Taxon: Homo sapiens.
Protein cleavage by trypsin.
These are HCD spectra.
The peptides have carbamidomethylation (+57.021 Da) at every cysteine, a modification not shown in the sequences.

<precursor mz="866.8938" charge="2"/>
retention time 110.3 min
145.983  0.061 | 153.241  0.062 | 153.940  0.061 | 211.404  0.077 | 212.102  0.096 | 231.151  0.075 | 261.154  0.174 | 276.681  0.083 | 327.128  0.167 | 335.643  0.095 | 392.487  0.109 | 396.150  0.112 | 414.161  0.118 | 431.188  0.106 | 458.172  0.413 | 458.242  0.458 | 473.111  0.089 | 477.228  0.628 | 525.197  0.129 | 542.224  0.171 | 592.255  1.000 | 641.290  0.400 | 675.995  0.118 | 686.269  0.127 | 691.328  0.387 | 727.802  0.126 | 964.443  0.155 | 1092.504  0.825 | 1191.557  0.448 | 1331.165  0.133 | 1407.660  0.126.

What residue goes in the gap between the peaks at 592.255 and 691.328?
Peak-to-peak difference 99.073; matches valine (V), residue mass 99.068.

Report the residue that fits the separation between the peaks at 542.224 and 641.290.
They sit 99.066 apart, and that matches valine (V) (residue mass 99.068).

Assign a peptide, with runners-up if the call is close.
  DPNSQVGACIVN[+0.9840]SENK, 99%

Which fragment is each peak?
* 261.154 = y2 +NK
* 477.228 = y4 +SE
* 592.255 = y5 +N[+0.9840]
* 691.328 = y6 +V
* 964.443 = y8 +CI
* 1092.504 = y10 +GA
* 1191.557 = y11 +V
* 327.128 = b3 +DPN
* 414.161 = b4 +S
* 542.224 = b5 +Q
* 641.290 = b6 +V
* 396.150 = b4-H2O
* 525.197 = b5-NH3
* 212.102 = PN internal

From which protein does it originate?
Deoxycytidylate deaminase (DCTD, P32321), residues 32 to 47.

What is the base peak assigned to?
What appears at m/z 592.255 is y5, namely the last 5 residues (NSENK), charge 1+.

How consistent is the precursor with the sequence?
From the calculated m/z, 866.8940, an error of -0.2 ppm follows.

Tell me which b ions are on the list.
b3, b4, b5 and b6.